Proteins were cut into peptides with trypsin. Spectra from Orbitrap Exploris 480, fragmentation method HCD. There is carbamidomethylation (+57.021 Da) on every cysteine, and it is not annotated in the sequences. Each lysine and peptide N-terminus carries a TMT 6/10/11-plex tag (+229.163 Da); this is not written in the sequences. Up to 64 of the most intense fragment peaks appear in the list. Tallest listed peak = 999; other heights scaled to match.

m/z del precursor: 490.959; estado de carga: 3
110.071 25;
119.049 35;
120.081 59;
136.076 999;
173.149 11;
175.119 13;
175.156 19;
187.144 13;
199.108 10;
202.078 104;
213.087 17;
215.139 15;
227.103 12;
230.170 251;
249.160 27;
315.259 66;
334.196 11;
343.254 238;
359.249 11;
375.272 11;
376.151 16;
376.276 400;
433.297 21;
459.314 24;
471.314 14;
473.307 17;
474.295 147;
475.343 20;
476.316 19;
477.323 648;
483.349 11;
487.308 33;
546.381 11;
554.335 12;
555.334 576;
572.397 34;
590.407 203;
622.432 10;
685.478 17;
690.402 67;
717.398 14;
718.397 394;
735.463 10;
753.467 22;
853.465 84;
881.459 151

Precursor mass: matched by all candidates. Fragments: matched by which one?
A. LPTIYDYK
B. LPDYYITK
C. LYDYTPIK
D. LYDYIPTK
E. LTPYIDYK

LPDYYITK, labeled B.

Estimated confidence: high
Peak annotations:
- Y immonium, 136.076
- internal IT-CO, 187.144
- internal PD, 213.087
- internal IT, 215.139
- tag ion, 230.170
- a1, 315.259
- b1, 343.254
- y1-NH3, 359.249
- internal PDY, 376.151
- y1, 376.276
- y2-H2O, 459.314
- y2, 477.323
- b3, 555.334
- y3-H2O, 572.397
- y3, 590.407
- a4, 690.402
- b4, 718.397
- y4-H2O, 735.463
- y4, 753.467
- a5, 853.465
- b5, 881.459